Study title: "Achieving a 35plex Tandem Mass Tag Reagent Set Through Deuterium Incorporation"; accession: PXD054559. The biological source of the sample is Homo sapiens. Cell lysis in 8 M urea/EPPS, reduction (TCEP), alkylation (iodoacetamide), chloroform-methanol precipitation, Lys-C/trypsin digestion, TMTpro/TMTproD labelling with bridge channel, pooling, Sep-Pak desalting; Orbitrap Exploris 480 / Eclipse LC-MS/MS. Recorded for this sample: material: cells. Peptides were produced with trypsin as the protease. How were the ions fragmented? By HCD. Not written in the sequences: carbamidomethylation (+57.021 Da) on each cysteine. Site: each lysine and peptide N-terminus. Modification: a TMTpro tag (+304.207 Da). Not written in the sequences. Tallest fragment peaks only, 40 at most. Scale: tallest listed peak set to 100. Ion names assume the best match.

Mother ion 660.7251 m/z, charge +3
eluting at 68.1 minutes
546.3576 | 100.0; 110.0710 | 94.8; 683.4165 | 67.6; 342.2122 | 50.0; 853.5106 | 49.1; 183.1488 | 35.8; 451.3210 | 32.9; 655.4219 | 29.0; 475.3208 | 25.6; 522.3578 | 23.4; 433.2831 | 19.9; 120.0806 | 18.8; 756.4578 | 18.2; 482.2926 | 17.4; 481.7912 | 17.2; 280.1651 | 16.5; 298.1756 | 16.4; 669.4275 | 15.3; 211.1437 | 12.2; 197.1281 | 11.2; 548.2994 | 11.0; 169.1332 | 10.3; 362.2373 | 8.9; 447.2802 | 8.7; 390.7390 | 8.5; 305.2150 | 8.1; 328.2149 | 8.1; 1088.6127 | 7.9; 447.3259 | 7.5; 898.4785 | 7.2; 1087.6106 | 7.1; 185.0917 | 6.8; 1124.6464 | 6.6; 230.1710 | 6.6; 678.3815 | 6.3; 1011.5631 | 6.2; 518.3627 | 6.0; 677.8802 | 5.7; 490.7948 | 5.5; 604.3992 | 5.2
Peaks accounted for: y1 +K = 451.3210, y2 +A = 522.3578, y3 +F = 669.4275, y4 +S = 756.4578, y5 +P = 853.5106, y7 +SF = 1087.6106, b1 +G = 362.2373, b2 +I = 475.3208, b3 +A = 546.3576, b4 +H = 683.4165, b4 2+ = 342.2122, b5 2+ +P = 390.7390, b6 2+ +I = 447.2802, b7 2+ +S = 490.7948, b7-H2O 2+ = 481.7912, a2 = 447.3259, a3 = 518.3627, a4 = 655.4219, int PI-CO = 183.1488, int PS = 185.0917, int PI = 211.1437, int PIS-H2O = 280.1651, int PIS = 298.1756, immonium H = 110.0710, immonium F = 120.0806, intact tag = 305.2150, b7-H2O 2+ 13C = 482.2926, y7 13C = 1088.6127
Proposed peptide: GIAHPISFPSFAK, 99%
Mods: only the fixed ones | Elemental formula: C82[13C]14H148N18[15N]4O22 | Matched intensity: 87% | Cleavages seen: 12 of 12 | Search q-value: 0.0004 | Observed mass: 1979.153 Da